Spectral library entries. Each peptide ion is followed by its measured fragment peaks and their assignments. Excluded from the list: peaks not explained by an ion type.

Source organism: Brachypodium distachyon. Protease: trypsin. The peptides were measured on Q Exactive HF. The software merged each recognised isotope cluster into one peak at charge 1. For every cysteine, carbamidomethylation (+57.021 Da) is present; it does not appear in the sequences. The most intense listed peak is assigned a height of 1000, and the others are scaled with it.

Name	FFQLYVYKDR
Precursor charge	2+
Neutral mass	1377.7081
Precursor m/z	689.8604
120.081 [1000] imm(F)
136.076 [130] imm(Y)
175.119 [285] y1
214.155 [70] internal QL-CO
242.150 [58] internal QL
267.149 [584] a2
276.134 [150] internal FQ
290.146 [61] y2
295.144 [239] b2
389.219 [30] internal FQL
405.213 [25] internal QLY
418.238 [50] y3
422.221 [18] y6^2
423.203 [315] b3
533.787 [55] y8-H2O^2
536.287 [39] b4
542.791 [34] y8^2
581.303 [280] y4
680.372 [336] y5
843.434 [731] y6
956.522 [495] y7
1067.556 [178] y8-NH3
1084.579 [352] y8
1231.641 [43] y9
END
Estimated probability: 0.99